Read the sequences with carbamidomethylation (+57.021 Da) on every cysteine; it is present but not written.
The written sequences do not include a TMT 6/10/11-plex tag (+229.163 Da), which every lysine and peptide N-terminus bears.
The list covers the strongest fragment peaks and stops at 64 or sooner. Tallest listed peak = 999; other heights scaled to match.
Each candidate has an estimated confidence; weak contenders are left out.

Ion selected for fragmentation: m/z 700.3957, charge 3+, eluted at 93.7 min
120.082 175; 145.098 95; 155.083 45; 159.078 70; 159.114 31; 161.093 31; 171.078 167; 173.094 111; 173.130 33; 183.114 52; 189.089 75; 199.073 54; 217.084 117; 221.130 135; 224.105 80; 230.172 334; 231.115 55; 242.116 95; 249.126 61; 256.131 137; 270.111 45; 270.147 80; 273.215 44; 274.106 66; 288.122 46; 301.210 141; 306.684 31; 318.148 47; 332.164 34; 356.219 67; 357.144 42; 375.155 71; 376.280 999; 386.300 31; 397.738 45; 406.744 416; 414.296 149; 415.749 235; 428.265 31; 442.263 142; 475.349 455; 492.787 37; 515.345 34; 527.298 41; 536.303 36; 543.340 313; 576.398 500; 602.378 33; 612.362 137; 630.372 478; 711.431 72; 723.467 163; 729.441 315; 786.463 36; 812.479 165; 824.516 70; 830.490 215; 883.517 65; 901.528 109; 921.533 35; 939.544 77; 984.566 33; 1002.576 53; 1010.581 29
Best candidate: ALESVTATSADTFTVK
Estimated probability: 99%
Modified residues: only the fixed ones | Elemental formula: C87[13C]8H157N19[15N]2O31 | Theoretical neutral mass: 2098.1563 Da | Intensity explained: 79% | Cleavages seen: 15 of 15 | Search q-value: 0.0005 | Organism: Desulfitobacterium hafniense | Specificity: one end was not made by the enzyme
Annotation: 120.082: immonium F | 145.098: int(TA-CO) | 155.083: int(TA-H2O) | 159.078: int(SA) | 161.093: int(TS-CO) | 171.078: int(TS-H2O) | 173.094: int(TA) | 189.089: int(TS) | 199.073: int(ES-H2O) | 217.084: int(ES) | 221.130: int(TF-CO) | 230.172: cleaved tag | 231.115: int(TF-H2O) | 249.126: int(TF) | 270.111: int(ADT-H2O) | 273.215: a1 | 274.106: int(SAD) | 288.122: int(ADT) | 301.210: b1 | 375.155: int(TSAD) | 376.280: y1 | 386.300: a2 | 414.296: b2 | 475.349: y2 | 515.345: a3 | 543.340: b3 | 576.398: y3 | 602.378: a4 | 612.362: b4-H2O | 630.372: b4 | 711.431: b5-H2O | 723.467: y4 | 729.441: b5 | 812.479: b6-H2O | 824.516: y5 | 830.490: b6 | 883.517: b7-H2O | 901.528: b7 | 921.533: y6-H2O | 939.544: y6 | 984.566: b8-H2O | 1002.576: b8 | 1010.581: y7

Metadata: Sample from Desulfitobacterium hafniense DCB-2. The sample: strain: DCB-2; material: cells; extract: OFF-Gel peptide fraction; fraction: 01. Digestion of the proteins employed trypsin. The mass spectrometer used was Orbitrap Fusion Lumos, with HCD as the fragmentation method.